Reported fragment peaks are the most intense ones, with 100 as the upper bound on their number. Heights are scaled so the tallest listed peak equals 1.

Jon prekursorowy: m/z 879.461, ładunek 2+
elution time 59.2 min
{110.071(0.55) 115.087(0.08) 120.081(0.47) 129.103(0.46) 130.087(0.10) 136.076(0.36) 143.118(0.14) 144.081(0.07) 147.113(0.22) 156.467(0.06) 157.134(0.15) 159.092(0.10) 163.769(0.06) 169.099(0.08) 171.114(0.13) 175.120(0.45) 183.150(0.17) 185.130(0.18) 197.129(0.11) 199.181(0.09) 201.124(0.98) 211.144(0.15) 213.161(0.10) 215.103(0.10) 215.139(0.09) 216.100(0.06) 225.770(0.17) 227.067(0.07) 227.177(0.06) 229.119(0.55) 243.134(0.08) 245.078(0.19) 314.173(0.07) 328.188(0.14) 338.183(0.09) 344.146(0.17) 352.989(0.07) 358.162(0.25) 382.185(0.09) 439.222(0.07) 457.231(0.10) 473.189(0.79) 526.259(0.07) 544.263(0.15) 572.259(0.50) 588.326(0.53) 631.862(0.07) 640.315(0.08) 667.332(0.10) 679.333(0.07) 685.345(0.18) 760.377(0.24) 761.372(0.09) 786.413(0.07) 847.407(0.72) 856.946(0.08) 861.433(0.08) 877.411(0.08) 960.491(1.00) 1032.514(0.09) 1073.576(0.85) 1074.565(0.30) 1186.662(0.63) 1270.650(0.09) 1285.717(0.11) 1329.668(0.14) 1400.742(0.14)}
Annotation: H immonium = 110.071; Y immonium = 136.076; y1 = 175.120; internal LI-CO = 199.181; a2 = 201.124; internal VL = 213.161; internal DV = 215.103; internal IE-CO = 215.139; internal ED-H2O = 227.067; internal LI = 227.177; b2 = 229.119; internal IE = 243.134; internal ED = 245.078; internal DVL = 328.188; y2 = 338.183; internal EDV = 344.146; b3 = 358.162; internal IEDV = 457.231; b4 = 473.189; a5 = 544.263; b5 = 572.259; y4 = 588.326; b6-H2O = 667.332; b6 = 685.345; y6 = 760.377; y7 = 847.407; y8 = 960.491; y9 = 1073.576; y10 = 1186.662
Leading candidate: DIEDVLILSGDHLYR - 99%
Mods: none; Chemical formula: C78H124N20O26; Monoisotopic mass: 1756.8996 Da; Intensity explained: 68%; Bond coverage: 11 of 14

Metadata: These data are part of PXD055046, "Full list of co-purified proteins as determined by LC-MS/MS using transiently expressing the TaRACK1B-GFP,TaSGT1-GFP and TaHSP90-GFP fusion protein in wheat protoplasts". This sample is of Triticum aestivum origin. The sample: material: protoplasts; genotype: transient expression of TaSGT1-GFP; treatment: bait TaSGT1-GFP; time: 16 h after transfection; extract: immunoprecipitation eluate. Digestion was done with trypsin. The fragments were produced by HCD.